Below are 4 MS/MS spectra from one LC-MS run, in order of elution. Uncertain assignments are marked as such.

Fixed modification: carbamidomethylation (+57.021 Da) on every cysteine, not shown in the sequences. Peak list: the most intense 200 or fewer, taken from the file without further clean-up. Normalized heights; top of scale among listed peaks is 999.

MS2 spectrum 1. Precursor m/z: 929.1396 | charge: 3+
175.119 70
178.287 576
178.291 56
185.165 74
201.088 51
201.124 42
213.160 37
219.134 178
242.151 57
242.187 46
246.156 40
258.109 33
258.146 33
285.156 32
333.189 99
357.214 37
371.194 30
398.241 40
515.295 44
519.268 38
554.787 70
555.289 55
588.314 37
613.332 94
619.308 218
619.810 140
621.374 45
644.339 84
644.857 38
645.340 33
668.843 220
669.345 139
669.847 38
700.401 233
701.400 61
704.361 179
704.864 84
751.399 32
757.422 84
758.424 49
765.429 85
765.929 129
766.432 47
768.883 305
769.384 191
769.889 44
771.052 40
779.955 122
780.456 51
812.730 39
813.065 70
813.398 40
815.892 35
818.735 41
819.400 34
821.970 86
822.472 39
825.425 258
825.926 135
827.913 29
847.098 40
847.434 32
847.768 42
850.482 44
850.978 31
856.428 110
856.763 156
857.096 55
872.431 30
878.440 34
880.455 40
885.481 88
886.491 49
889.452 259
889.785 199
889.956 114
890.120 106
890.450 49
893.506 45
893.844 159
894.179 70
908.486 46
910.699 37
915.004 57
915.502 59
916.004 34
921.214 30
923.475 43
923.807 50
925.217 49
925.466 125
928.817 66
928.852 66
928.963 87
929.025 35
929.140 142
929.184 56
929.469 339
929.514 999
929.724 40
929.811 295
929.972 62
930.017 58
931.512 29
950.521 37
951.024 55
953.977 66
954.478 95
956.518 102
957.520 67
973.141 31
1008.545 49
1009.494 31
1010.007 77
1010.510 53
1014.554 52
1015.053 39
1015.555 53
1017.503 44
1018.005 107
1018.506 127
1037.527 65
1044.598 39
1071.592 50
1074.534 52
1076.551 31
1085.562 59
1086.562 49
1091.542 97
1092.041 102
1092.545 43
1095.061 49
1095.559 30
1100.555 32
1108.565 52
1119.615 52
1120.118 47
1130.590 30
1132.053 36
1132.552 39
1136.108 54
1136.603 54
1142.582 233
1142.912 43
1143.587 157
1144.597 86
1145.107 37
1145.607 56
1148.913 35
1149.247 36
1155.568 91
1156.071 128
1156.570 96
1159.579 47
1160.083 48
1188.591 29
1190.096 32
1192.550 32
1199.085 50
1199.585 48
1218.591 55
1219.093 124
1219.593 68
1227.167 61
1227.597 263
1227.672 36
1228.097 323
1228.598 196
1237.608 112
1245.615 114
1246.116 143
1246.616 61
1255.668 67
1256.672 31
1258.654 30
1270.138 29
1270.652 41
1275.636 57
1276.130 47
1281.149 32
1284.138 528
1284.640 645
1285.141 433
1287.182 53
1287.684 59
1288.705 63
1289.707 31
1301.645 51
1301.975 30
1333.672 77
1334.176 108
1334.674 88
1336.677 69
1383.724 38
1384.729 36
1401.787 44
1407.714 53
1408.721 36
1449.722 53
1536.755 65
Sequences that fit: {"KHEIISEAEAEVAEIQEQFQSGLVT": 0.99}
Protein match: DNA-directed RNA polymerase subunit beta' (rpoC, P0A8T8)
Residues: 650-674
Observed mass: 2784.397 Da
Peptide ends: one end was not made by the enzyme
Peak annotations: 185.17 (int. LV-CO), 201.09 (int. EA), 201.12 (y2-H2O), 213.16 (int. LV), 219.13 (y2), 242.15 (int. IQ), 258.11 (int. QE), 258.15 (int. SGL), 357.21 (int. SGLV), 371.19 (int. EIQ), 519.27 (b9²⁺), 554.79 (b10²⁺), 555.29 (b10²⁺ M+1), 619.31 (b11²⁺), 619.81 (b11²⁺ M+1), 621.37 (b5), 668.84 (b12²⁺), 669.35 (b12²⁺ M+1), 669.85 (b12²⁺ M+2), 704.36 (b13²⁺), 704.86 (b13²⁺ M+1), 751.40 (y7), 768.88 (b14²⁺), 769.38 (b14²⁺ M+1), 769.89 (b14²⁺ M+2), 825.43 (b15²⁺), 825.93 (b15²⁺ M+1), 880.46 (b16-H2O²⁺), 889.45 (b16²⁺), 889.96 (b16²⁺ M+1), 890.45 (b16²⁺ M+2), 908.49 (b8), 929.14 (precursor³⁺), 929.47 (precursor³⁺ M+1), 929.81 (precursor³⁺ M+2), 953.98 (b17²⁺), 954.48 (b17²⁺ M+1), 1009.49 (b18-NH3²⁺), 1018.01 (b18²⁺), 1018.51 (b18²⁺ M+1), 1037.53 (b9), 1091.54 (b19²⁺), 1092.04 (b19²⁺ M+1), 1092.55 (b19²⁺ M+2), 1108.57 (b10), 1155.57 (b20²⁺), 1156.07 (b20²⁺ M+1), 1156.57 (b20²⁺ M+2), 1199.09 (b21²⁺), 1199.59 (b21²⁺ M+1), 1218.59 (b22-H2O²⁺), 1219.09 (b22-NH3²⁺), 1219.59 (b22-NH3²⁺ M+1), 1227.60 (b22²⁺), 1228.10 (b22²⁺ M+1), 1228.60 (b22²⁺ M+2), 1237.61 (b11), 1275.64 (b23-NH3²⁺), 1276.13 (b23-NH3²⁺ M+1), 1284.14 (b23²⁺), 1284.64 (b23²⁺ M+1), 1285.14 (b23²⁺ M+2), 1333.67 (b24²⁺), 1334.18 (b24²⁺ M+1), 1334.67 (b24²⁺ M+2), 1336.68 (b12), 1407.71 (b13), 1408.72 (b13 M+1), 1449.72 (y13), 1536.76 (b14)

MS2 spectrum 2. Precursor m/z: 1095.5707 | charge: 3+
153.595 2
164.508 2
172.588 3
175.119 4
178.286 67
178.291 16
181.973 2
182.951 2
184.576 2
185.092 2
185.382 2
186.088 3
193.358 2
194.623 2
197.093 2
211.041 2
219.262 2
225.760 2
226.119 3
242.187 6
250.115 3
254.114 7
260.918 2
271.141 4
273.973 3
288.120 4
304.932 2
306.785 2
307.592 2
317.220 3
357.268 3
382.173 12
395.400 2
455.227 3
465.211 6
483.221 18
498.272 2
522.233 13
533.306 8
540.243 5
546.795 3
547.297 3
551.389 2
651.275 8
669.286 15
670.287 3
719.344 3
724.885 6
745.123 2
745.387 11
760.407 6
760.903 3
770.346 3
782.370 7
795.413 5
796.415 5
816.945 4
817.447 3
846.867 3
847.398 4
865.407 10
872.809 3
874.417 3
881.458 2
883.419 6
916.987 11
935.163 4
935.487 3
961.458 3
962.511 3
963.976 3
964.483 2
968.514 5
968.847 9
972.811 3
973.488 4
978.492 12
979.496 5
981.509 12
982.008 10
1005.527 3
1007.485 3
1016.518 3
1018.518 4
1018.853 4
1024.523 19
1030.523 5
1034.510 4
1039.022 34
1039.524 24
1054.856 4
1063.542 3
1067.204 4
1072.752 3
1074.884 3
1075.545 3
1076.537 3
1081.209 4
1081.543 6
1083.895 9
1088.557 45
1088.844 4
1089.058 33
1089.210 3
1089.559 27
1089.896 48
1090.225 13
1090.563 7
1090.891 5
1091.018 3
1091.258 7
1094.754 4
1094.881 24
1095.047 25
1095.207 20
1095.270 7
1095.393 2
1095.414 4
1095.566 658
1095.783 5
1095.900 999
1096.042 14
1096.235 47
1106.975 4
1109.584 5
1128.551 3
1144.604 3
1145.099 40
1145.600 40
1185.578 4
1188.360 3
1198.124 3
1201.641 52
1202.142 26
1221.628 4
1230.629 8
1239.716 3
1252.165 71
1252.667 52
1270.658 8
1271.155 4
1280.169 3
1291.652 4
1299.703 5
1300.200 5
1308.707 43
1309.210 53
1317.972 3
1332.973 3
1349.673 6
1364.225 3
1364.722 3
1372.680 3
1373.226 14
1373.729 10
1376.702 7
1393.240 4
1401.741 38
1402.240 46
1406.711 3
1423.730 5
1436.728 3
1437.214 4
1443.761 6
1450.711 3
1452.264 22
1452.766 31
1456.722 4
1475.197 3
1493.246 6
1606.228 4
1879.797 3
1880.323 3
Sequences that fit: {"VN[-17.0265]GQTGELTLLVDEAELAAREPHIPDLSASR": 0.45, "VNGQ[-17.0265]TGELTLLVDEAELAAREPHIPDLSASR": 0.25}
Observed mass: 3283.690 Da
Peak annotations (best match): 175.12 (y1), 186.09 (int. GQ), 197.09 (b2), 226.12 (a3), 254.11 (b3), 288.12 (int. TGE), 382.17 (b4), 455.23 (a5), 465.21 (b5-H2O), 483.22 (b5), 498.27 (y9²⁺), 522.23 (b6-H2O), 533.31 (y5), 540.24 (b6), 546.80 (y10²⁺), 547.30 (y10²⁺ M+1), 651.28 (b7-H2O), 669.29 (b7), 670.29 (b7 M+1), 724.89 (y13²⁺), 745.39 (y7), 760.41 (y14²⁺), 760.90 (y14²⁺ M+1), 782.37 (b8), 816.95 (y15²⁺), 817.45 (y15²⁺ M+1), 865.41 (b9-H2O), 883.42 (b9), 916.99 (y17²⁺), 978.49 (b10-H2O), 979.50 (b10-H2O M+1), 981.51 (y18²⁺), 982.01 (y18²⁺ M+1), 1039.02 (y19²⁺), 1039.52 (y19²⁺ M+1), 1088.56 (y20²⁺), 1089.06 (y20²⁺ M+1), 1089.56 (y20²⁺ M+2), 1095.57 (precursor³⁺), 1095.90 (precursor³⁺ M+1), 1096.24 (precursor³⁺ M+2), 1109.58 (b11), 1145.10 (y21²⁺), 1145.60 (y21²⁺ M+1), 1201.64 (y22²⁺), 1202.14 (y22²⁺ M+1), 1221.63 (y11), 1252.17 (y23²⁺), 1252.67 (y23²⁺ M+1), 1270.66 (b24²⁺), 1271.16 (b24²⁺ M+1), 1299.70 (y24-H2O²⁺), 1300.20 (y24-H2O²⁺ M+1), 1308.71 (y24²⁺), 1309.21 (y24²⁺ M+1), 1364.23 (y25-H2O²⁺), 1364.72 (y25-H2O²⁺ M+1), 1373.23 (y25²⁺), 1373.73 (y25²⁺ M+1), 1376.70 (b26²⁺), 1401.74 (y26²⁺), 1402.24 (y26²⁺ M+1), 1443.76 (y27-NH3²⁺), 1452.26 (y27²⁺), 1452.77 (y27²⁺ M+1)

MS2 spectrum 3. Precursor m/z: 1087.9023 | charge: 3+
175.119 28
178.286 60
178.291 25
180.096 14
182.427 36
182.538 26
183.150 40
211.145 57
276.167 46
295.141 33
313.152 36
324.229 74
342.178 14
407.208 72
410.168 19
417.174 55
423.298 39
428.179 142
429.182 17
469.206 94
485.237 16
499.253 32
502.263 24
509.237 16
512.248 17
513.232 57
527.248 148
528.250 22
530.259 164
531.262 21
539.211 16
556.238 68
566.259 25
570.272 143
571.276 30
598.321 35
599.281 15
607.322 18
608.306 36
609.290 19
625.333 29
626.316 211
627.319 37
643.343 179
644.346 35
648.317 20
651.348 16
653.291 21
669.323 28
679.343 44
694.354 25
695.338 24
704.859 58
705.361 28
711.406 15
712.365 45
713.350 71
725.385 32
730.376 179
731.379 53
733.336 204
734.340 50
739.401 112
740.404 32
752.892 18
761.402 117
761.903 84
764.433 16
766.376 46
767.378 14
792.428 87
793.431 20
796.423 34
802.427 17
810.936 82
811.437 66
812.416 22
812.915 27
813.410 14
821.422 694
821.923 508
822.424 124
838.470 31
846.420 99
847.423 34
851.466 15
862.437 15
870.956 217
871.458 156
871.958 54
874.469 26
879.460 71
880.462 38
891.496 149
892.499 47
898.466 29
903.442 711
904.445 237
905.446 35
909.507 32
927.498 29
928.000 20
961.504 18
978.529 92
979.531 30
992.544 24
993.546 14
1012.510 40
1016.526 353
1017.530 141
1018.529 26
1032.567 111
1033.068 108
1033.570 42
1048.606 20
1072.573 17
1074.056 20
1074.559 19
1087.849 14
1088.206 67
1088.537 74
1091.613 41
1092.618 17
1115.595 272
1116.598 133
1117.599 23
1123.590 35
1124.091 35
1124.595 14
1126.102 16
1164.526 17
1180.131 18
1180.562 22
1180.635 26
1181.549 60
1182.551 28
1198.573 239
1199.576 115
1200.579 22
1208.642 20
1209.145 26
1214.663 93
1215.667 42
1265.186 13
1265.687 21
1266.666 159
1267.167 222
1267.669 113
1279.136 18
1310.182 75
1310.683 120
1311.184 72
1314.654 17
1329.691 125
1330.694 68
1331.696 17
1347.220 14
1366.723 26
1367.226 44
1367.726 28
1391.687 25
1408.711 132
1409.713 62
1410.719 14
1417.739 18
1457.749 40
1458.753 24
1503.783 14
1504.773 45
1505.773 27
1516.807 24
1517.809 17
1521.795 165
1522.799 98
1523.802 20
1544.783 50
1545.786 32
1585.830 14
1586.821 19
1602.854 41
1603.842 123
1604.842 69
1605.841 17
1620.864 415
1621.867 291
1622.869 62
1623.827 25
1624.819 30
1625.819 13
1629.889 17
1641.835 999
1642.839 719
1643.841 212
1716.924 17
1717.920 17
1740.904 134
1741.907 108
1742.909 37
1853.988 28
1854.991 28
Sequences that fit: {"STNNILSPANGEPIIVPSQDVVLGLYYMTR": 0.99}
Protein match: DNA-directed RNA polymerase subunit beta' (rpoC, P0A8T8)
Residues: 486-515
Observed mass: 3260.685 Da
Peptide ends: one end was not made by the enzyme
Peak annotations: 175.12 (y1), 183.15 (int. PI-CO), 211.15 (int. PI), 276.17 (y2), 295.14 (int. PSQ-H2O), 313.15 (int. PSQ), 324.23 (int. PII), 342.18 (int. NNI), 407.21 (y3), 417.17 (b4), 423.30 (int. PIIV), 428.18 (int. PSQD), 429.18 (int. PSQD M+1), 469.21 (int. PANGE), 502.26 (a5), 512.25 (b5-H2O), 513.23 (b5-NH3), 527.25 (int. PSQDV), 528.25 (int. PSQDV M+1), 530.26 (b5), 531.26 (b5 M+1), 566.26 (int. PANGEP), 570.27 (y4), 571.28 (y4 M+1), 625.33 (b6-H2O), 626.32 (b6-NH3), 627.32 (b6-NH3 M+1), 643.34 (b6), 644.35 (b6 M+1), 712.37 (b7-H2O), 713.35 (b7-NH3), 730.38 (b7), 731.38 (b7 M+1), 733.34 (y5), 734.34 (y5 M+1), 812.42 (y14-H2O²⁺), 812.92 (y14-NH3²⁺), 813.41 (y14-NH3²⁺ M+1), 821.42 (y14²⁺), 821.92 (y14²⁺ M+1), 822.42 (y14²⁺ M+2), 846.42 (y6), 847.42 (y6 M+1), 862.44 (y15-NH3²⁺), 870.96 (y15²⁺), 871.46 (y15²⁺ M+1), 871.96 (y15²⁺ M+2), 898.47 (b9), 903.44 (y7), 904.45 (y7 M+1), 905.45 (y7 M+2), 927.50 (y16²⁺), 928.00 (y16²⁺ M+1), 1012.51 (b10), 1016.53 (y8), 1017.53 (y8 M+1), 1018.53 (y8 M+2), 1032.57 (y18²⁺), 1033.07 (y18²⁺ M+1), 1033.57 (y18²⁺ M+2), 1115.60 (y9), 1116.60 (y9 M+1), 1117.60 (y9 M+2), 1180.56 (b12-H2O), 1181.55 (b12-NH3), 1182.55 (b12-NH3 M+1), 1198.57 (b12), 1199.58 (b12 M+1), 1200.58 (b12 M+2), 1214.66 (y10), 1215.67 (y10 M+1), 1266.67 (y23²⁺), 1267.17 (y23²⁺ M+1), 1267.67 (y23²⁺ M+2), 1310.18 (y24²⁺), 1310.68 (y24²⁺ M+1), 1311.18 (y24²⁺ M+2), 1329.69 (y11), 1330.69 (y11 M+1), 1331.70 (y11 M+2), 1366.72 (y25²⁺), 1367.23 (y25²⁺ M+1), 1367.73 (y25²⁺ M+2), 1391.69 (b14-NH3), 1408.71 (b14), 1409.71 (b14 M+1), 1410.72 (b14 M+2), 1457.75 (y12), 1458.75 (y12 M+1), 1503.78 (b15-H2O), 1504.77 (b15-NH3), 1505.77 (b15-NH3 M+1), 1521.80 (b15), 1522.80 (b15 M+1), 1523.80 (b15 M+2), 1544.78 (y13), 1545.79 (y13 M+1), 1602.85 (b16-H2O), 1603.84 (b16-NH3), 1604.84 (b16-NH3 M+1), 1605.84 (b16-NH3 M+2), 1620.86 (b16), 1621.87 (b16 M+1), 1622.87 (b16 M+2), 1623.83 (y14-H2O), 1624.82 (y14-NH3), 1625.82 (y14-NH3 M+1), 1641.84 (y14), 1642.84 (y14 M+1), 1643.84 (y14 M+2), 1740.90 (y15), 1741.91 (y15 M+1), 1742.91 (y15 M+2), 1853.99 (y16), 1854.99 (y16 M+1)

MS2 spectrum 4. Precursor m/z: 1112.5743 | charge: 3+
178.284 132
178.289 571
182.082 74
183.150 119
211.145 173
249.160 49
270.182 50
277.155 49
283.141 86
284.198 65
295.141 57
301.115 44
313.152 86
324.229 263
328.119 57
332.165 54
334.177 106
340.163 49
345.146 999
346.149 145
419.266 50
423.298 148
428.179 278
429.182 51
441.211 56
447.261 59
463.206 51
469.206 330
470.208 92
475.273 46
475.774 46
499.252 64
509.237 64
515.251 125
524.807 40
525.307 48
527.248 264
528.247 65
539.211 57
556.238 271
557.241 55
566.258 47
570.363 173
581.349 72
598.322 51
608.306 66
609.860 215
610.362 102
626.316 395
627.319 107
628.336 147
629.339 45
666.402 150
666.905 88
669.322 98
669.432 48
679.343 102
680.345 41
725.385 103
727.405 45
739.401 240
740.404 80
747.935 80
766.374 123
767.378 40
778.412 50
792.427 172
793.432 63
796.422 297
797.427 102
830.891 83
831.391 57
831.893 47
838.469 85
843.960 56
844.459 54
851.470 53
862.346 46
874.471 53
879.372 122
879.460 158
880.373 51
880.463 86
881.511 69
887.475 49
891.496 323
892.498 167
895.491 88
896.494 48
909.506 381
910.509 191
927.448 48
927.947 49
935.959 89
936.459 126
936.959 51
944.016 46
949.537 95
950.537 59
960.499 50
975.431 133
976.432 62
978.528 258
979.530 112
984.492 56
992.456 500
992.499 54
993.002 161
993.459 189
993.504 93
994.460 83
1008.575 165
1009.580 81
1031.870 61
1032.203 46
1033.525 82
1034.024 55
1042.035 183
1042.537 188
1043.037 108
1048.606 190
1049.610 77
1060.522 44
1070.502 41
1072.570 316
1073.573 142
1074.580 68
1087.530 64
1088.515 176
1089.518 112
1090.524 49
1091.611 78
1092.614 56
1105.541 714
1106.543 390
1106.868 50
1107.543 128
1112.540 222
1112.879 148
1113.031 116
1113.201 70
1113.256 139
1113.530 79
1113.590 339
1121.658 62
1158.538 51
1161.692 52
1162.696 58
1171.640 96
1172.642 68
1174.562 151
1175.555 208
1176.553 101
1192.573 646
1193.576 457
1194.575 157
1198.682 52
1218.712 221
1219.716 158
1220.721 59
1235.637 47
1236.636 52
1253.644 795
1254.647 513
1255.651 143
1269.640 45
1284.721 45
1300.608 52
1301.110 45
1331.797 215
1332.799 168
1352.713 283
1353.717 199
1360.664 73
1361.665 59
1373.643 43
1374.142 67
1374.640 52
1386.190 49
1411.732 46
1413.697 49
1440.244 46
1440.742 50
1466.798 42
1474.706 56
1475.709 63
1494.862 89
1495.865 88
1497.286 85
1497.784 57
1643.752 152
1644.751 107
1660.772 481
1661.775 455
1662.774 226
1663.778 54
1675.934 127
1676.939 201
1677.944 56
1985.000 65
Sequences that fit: {"ALM[+15.9949]MSTNNILSPANGEPIIVPSQDVVLGLYY": 0.90, "ALMM[+15.9949]STNNILSPANGEPIIVPSQDVVLGLYY": 0.10}
Protein match: DNA-directed RNA polymerase subunit beta' (rpoC, P0A8T8)
Residues: 482-512
Observed mass: 3334.701 Da
Peptide ends: one end was not made by the enzyme
Peak annotations (best match): 182.08 (y1), 270.18 (int. VLG), 283.14 (int. PAN), 284.20 (int. LGL), 295.14 (int. PSQ-H2O), 301.12 (int. NGE), 313.15 (int. PSQ), 324.23 (int. PII), 332.17 (b3), 334.18 (int. GLY), 340.16 (int. PANG), 345.15 (y2), 346.15 (y2 M+1), 423.30 (int. PIIV), 428.18 (int. PSQD), 429.18 (int. PSQD M+1), 447.26 (int. LGLY), 463.21 (b4), 469.21 (int. PANGE), 470.21 (int. PANGE M+1), 515.25 (y4), 527.25 (int. PSQDV), 528.25 (int. PSQDV M+1), 566.26 (int. PANGEP), 626.32 (int. PSQDVV), 627.32 (int. PSQDVV M+1), 628.34 (y5), 629.34 (y5 M+1), 727.41 (y6), 862.35 (b8-NH3), 879.37 (b8), 880.37 (b8 M+1), 975.43 (b9-NH3), 976.43 (b9-NH3 M+1), 992.46 (b9), 993.46 (b9 M+1), 994.46 (b9 M+2), 1087.53 (b10-H2O), 1088.52 (b10-NH3), 1089.52 (b10-NH3 M+1), 1090.52 (b10-NH3 M+2), 1105.54 (b10), 1106.54 (b10 M+1), 1107.54 (b10 M+2), 1174.56 (b11-H2O), 1175.56 (b11-NH3), 1176.55 (b11-NH3 M+1), 1192.57 (b11), 1193.58 (b11 M+1), 1194.58 (b11 M+2), 1235.64 (y11-H2O), 1236.64 (y11-H2O M+1), 1253.64 (y11), 1254.65 (y11 M+1), 1255.65 (y11 M+2), 1352.71 (y12), 1353.72 (y12 M+1), 1360.66 (b13), 1361.67 (b13 M+1), 1474.71 (b14), 1475.71 (b14 M+1), 1643.75 (b16-NH3), 1644.75 (b16-NH3 M+1), 1660.77 (b16), 1661.78 (b16 M+1), 1662.77 (b16 M+2), 1663.78 (b16 M+3), 1675.93 (y15), 1676.94 (y15 M+1), 1677.94 (y15 M+2)

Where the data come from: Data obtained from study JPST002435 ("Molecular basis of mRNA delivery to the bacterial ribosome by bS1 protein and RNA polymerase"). Organism(s): Escherichia coli. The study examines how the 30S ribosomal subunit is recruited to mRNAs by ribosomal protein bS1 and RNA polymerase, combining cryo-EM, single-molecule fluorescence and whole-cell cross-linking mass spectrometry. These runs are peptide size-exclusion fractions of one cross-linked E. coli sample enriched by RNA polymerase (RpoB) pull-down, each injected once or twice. Recorded for this sample: fraction: peptide SEC fraction 6. Proteins were cut into peptides with trypsin. Spectra from Orbitrap Fusion Lumos, fragmentation method HCD.